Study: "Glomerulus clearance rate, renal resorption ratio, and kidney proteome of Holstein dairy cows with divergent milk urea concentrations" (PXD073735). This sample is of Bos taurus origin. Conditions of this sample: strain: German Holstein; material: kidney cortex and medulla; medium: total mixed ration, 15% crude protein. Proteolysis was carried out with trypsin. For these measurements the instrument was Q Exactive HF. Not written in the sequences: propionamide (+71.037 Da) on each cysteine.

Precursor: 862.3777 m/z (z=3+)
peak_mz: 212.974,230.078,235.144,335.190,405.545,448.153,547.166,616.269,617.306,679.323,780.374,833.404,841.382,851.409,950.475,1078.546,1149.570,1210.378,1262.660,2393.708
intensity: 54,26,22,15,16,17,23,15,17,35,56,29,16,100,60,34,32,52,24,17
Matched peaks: {"335.190": "y3 +TSK", "679.323": "y6 +NTE", "780.374": "y7 +T", "851.409": "y8 +A", "950.475": "y9 +V", "1078.546": "y10 +Q", "1149.570": "y11 +A", "1262.660": "y12 +L", "230.078": "b2 +ND", "547.166": "b5 +DDS", "1210.378": "b11", "833.404": "y8-H2O"}
Ranked matches: {"NDDDSSEAM(+15.99)NDILAQVATNTETSK": "high"}
Calculated monoisotopic mass: 2584.1082 Da
Precursor error: +1.2 ppm
Explained intensity: 74%
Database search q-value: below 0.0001
Protein match: AP-1 complex subunit gamma (AP1G1, A0AAA9TSD9)
Taxon: Bos taurus
Residues whose order the peaks leave open: N1-D2, D3-S5, S6-D11, N19-E21, T22-K24